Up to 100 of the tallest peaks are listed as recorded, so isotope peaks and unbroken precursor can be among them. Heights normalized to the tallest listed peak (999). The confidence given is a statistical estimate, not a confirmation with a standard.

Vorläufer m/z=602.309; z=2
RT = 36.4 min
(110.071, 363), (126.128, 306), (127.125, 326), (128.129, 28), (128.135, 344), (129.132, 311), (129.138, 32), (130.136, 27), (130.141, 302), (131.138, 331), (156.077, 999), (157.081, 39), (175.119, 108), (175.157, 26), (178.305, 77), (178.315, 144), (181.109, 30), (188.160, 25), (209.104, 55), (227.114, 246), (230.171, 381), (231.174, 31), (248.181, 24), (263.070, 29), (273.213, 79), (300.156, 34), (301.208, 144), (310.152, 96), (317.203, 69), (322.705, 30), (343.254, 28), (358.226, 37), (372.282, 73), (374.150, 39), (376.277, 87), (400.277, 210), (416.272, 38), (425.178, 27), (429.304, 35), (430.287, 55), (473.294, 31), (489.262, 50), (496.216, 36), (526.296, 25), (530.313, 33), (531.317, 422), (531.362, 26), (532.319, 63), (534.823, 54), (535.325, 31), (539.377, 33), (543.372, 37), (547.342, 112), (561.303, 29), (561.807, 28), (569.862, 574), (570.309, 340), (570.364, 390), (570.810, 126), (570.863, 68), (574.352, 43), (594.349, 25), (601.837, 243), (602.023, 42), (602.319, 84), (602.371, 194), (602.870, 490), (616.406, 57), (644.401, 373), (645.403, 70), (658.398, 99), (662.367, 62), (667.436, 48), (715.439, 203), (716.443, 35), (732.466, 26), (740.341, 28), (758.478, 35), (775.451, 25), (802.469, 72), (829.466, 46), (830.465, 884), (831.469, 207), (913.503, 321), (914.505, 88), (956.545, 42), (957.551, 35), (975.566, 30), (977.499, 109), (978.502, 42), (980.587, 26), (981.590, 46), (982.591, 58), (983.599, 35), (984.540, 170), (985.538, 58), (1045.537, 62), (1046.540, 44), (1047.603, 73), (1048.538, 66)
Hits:
1. [TMT6plex]-AVMLADM[Oxidation]AH 0.99
Chemical formula: C48[13C]4H87N12[15N]O15S2 | Calculated monoisotopic mass: 1202.5991 Da | Share of listed intensity explained: 67% | Backbone bonds with an ion: 8 of 8 | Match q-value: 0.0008 | Termini: one end was not made by the enzyme | Order not fixed by the main ion series: none
Marked peaks: 110.071 is immonium H; 126.128 is reporter; 127.125 is reporter; 128.129 is reporter; 128.135 is reporter; 129.132 is reporter; 129.138 is reporter; 130.136 is reporter; 130.141 is reporter; 131.138 is reporter; 156.077 is y_1; 157.081 is y_1 isotope; 209.104 is y_2-H2O; 227.114 is y_2; 230.171 is whole tag; 231.174 is whole tag isotope; 263.070 is int. DM[Oxidation]; 273.213 is a_1; 300.156 is int. LAD; 301.208 is b_1; 310.152 is y_3-CH4SO; 372.282 is a_2; 374.150 is y_3; 400.277 is b_2; 425.178 is y_4-CH4SO; 496.216 is y_5-CH4SO; 531.317 is b_3; 532.319 is b_3 isotope; 570.309 is prec-CH4SO^2+; 570.810 is prec-CH4SO^2+ isotope; 616.406 is a_4; 644.401 is b_4; 645.403 is b_4 isotope; 715.439 is b_5; 716.443 is b_5 isotope; 740.341 is y_7-CH4SO; 802.469 is a_6; 830.465 is b_6; 831.469 is b_6 isotope; 913.503 is b_7-CH4SO; 914.505 is b_7-CH4SO isotope; 977.499 is b_7; 978.502 is b_7 isotope; 984.540 is b_8-CH4SO; 985.538 is b_8-CH4SO isotope; 1048.538 is b_8

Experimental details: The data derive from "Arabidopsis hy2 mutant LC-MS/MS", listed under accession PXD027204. Organism of origin: Arabidopsis thaliana. The study asks how the phytochromobilin synthase gene HY2 takes part in the salt stress response of Arabidopsis. Seedlings of wild type (Col-4) and the hy2 mutant were treated with 200 mM NaCl or water (mock) for 5 h. Proteins were compared by TMT6-labelled quantitative proteomics with peptide pre-fractionation. Seedlings lysed in urea/SDS buffer, FASP digestion, TMT6 labelling, offline pre-fractionation on Ultimate 3000, nano-LC-MS/MS on Orbitrap Fusion Lumos with EASY-nLC; Proteome Discoverer 2.1 and Scaffold Q+. The enzyme used for digestion was trypsin. Tandem mass spectra were obtained on Orbitrap Fusion Lumos by means of HCD fragmentation.